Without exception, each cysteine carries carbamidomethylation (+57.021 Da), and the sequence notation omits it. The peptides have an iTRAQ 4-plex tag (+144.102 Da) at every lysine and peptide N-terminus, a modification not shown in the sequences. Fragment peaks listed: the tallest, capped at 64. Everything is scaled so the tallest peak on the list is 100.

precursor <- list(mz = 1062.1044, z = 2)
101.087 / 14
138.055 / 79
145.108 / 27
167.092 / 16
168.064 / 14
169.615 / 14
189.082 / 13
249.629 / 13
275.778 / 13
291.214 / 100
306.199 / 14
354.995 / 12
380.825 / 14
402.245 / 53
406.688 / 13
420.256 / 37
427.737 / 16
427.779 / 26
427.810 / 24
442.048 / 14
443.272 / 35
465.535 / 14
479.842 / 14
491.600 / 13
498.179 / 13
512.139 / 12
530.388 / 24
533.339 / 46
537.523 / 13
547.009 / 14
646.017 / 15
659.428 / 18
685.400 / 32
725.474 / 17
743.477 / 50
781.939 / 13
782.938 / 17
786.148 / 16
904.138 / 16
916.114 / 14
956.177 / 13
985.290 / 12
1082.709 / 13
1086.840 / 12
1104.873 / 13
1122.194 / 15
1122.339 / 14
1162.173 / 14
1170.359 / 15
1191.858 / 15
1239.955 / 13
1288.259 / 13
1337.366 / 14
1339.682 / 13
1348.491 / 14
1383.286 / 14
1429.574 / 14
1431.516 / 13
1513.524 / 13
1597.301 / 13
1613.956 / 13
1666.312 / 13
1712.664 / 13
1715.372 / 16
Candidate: LKECCEKPLLEK (prob. 0.99)
Modifications: only the fixed ones
Elemental formula: C82[13C]12H163N21[15N]4O25S2
Precursor error: -1.6 ppm
Intensity explained: 28%
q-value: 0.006
From protein: Albumin (ALB, P02768)
Taxon: Homo sapiens
Observed mass: 2122.194 Da
Annotation: 291.214 (y1), 402.245 (y2-18), 743.477 (y5), 533.339 (y3), 420.256 (y2), 145.108 (tag ion), 530.388 (b2), 659.428 (b3)

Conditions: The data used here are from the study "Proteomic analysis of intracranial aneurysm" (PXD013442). Material from Homo sapiens was analysed. The sample was digested using trypsin. Precursors were fragmented using HCD; instrument: LTQ Orbitrap.